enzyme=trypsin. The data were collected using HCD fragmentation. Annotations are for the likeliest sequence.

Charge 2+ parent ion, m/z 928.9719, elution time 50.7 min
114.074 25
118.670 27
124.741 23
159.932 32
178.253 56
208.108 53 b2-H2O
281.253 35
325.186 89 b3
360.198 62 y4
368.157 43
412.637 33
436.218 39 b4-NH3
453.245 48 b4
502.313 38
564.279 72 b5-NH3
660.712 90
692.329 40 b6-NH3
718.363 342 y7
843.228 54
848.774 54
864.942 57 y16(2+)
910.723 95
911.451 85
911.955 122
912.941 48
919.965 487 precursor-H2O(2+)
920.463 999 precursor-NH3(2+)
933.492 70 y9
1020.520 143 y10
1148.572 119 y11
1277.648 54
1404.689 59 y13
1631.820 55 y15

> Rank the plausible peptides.
- QPVQQQQSSKPNFGAGR	99%

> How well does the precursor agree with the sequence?
The theoretical m/z is 928.9717, which gives an error of +0.2 ppm.